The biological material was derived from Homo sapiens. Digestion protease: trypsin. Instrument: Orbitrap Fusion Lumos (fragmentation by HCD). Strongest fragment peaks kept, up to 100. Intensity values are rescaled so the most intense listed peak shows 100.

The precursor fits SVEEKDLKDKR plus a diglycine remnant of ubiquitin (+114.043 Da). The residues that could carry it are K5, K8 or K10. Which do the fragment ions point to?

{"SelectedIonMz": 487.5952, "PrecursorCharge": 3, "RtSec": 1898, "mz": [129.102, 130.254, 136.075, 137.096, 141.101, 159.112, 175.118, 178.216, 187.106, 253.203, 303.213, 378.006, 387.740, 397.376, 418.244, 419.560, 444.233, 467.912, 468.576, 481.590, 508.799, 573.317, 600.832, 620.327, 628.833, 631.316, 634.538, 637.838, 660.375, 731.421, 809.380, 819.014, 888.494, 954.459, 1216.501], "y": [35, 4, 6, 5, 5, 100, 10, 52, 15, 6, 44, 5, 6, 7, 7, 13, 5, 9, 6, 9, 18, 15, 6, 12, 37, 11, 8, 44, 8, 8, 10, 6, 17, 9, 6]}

Fits K8, not K10: y2 at 303.213 and y3 at 418.244. Putting the modification on K8 matches y4 at 660.375 and y6 at 888.494; putting it on K5 does not. It is on K8, making the peptide SVEEKDLK(+114.04)DKR.

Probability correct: 99%
Peaks accounted for: y1 = 175.118 | y2 = 303.213 | y3 = 418.244 | y4 = 660.375 | y6 = 888.494 | y7++ = 508.799 | y8++ = 573.317 | y9++ = 637.838 | b2 = 187.106 | y9-H2O++ = 628.833 | a2 = 159.112 | precursor-H2O+++ = 481.590